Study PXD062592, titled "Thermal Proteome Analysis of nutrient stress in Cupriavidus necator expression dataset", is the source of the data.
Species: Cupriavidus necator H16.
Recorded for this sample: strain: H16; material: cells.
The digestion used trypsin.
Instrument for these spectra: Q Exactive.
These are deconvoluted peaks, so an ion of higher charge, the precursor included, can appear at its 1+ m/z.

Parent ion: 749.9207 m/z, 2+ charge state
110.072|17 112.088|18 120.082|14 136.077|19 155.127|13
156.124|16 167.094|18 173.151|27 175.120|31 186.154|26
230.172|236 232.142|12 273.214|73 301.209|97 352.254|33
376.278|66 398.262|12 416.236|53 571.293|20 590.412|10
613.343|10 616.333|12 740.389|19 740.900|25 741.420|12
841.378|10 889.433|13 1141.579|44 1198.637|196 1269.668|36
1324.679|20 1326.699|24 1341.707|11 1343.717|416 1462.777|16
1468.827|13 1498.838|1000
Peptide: (+229.16)-APLVSGEMSK(+229.16) and a sodium ion in place of a proton (+21.982 Da), position not fixed by the fragments (low, 40%)
Peak annotations:
  1498.838 parent
  230.172 whole tag
  1198.637 y9
  301.209 b1
  273.214 a1
  376.278 y1
  889.433 y6
  398.262 b2